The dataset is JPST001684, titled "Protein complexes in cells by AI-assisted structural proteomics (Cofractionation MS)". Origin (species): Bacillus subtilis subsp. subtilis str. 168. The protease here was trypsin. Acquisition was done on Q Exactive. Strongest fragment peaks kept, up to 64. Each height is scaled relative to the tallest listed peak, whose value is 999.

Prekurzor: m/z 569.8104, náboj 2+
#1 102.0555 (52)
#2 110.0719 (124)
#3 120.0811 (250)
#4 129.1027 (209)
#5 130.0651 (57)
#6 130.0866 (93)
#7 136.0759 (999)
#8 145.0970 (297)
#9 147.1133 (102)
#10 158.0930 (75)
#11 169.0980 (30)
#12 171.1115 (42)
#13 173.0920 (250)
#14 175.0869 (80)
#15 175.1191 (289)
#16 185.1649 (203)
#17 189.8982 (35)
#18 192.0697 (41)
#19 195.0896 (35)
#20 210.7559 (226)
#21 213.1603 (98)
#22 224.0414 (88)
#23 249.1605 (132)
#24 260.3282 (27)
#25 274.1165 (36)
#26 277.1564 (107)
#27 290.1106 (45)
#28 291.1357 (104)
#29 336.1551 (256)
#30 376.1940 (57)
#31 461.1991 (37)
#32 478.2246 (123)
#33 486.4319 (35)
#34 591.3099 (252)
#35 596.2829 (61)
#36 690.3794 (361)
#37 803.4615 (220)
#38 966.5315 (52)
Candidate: TAYLVITSDR, probability 99%
Chemical formula: C50H83N13O17; Intensity explained: 67%; Backbone bonds with an ion: 6 of 9; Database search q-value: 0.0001; Protein: ATP synthase gamma chain (atpG, P37810); Position in protein: 76-85; Measured neutral mass: 1137.606 Da
Ions assigned:
imm(Y): 136.0759
a(2): 145.0970
y(1)-17: 158.0930
b(2): 173.0920
y(1): 175.1191
int. LV-28: 185.1649
int. LV: 213.1603
int. YL-28: 249.1605
int. YL: 277.1564
b(3): 336.1551
y(4)-17: 461.1991
y(4): 478.2246
y(5): 591.3099
y(6): 690.3794
y(7): 803.4615
y(8): 966.5315